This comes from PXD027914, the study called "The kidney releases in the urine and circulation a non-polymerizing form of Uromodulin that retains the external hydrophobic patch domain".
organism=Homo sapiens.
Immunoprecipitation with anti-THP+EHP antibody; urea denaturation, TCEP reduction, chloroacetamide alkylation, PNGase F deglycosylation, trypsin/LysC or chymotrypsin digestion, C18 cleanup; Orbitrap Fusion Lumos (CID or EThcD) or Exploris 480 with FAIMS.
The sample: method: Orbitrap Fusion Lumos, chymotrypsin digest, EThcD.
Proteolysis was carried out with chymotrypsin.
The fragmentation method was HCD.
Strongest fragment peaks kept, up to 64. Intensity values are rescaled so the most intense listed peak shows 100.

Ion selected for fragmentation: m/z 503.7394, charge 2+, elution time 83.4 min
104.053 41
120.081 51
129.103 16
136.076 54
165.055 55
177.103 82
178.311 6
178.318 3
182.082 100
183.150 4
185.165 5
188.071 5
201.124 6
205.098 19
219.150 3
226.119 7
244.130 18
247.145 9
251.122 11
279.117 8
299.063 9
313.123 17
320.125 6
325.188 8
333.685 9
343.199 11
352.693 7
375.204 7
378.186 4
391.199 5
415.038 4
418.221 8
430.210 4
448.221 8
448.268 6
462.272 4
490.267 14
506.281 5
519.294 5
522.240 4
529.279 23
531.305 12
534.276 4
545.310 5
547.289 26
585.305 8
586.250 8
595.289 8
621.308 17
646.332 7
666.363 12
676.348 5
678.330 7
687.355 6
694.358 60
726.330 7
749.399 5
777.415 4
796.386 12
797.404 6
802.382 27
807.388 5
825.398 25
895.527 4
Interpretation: GFDKVFMY (confidence 99%)
PTMs: none
Chemical formula: C49H67N9O12S
Mass error: +1.2 ppm
Bond coverage: 6 of 7
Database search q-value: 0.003
Organism: Homo sapiens
Marked peaks: imm. M at 104.053; imm. F at 120.081; imm. Y at 136.076; a2 at 177.103; y1 at 182.082; b2 at 205.098; internal-VF-CO at 219.150; internal-DK at 244.130; internal-VF at 247.145; internal-FM-CO at 251.122; internal-FM at 279.117; y2 at 313.123; b3 at 320.125; internal-DKV at 343.199; internal-VFM at 378.186; internal-FDK at 391.199; b4-H2O at 430.210; b4 at 448.221; internal-FDKV at 490.267; internal-KVFM at 506.281; a5 at 519.294; b5-H2O at 529.279; b5 at 547.289; a6 at 666.363; b6-H2O at 676.348; y5 at 687.355; b6 at 694.358; a7 at 797.404; y6 at 802.382; b7-H2O at 807.388; b7 at 825.398